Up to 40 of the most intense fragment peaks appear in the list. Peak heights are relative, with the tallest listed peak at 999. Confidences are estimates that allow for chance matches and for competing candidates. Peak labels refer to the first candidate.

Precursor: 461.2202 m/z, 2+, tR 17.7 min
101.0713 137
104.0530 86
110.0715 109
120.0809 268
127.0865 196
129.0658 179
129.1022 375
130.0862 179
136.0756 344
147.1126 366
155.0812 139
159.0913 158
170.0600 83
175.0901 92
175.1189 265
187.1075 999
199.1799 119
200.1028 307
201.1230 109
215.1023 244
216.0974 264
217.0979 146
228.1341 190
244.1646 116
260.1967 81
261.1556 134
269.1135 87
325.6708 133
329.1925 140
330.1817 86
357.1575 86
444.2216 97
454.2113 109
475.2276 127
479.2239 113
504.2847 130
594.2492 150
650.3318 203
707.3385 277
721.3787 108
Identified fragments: a2 (187.11); y1-H2O (129.10); y1 (147.11); y6 (707.34); b2 (215.10); y1-NH3 (130.09); y5 (594.25); y2 (261.16); y4 (479.22); imm(M) (104.05)
Shortlist:
#1 DVLDSMNK (confidence 0.99)
Modified residues: none; Calculated mass: 920.4273 Da; Share of listed intensity explained: 39%; Bond coverage: 5 of 7; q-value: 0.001; Stretches of unproven order: D1-V2, S5-M6

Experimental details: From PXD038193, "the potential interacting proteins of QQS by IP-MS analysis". The sample comes from Arabidopsis thaliana. The sample: material: anthers; time: flower stage 12-15; genotype: wild type; extract: anti-FLAG immunoprecipitation. enzyme=trypsin. Tandem mass spectra were obtained on LTQ by means of HCD fragmentation.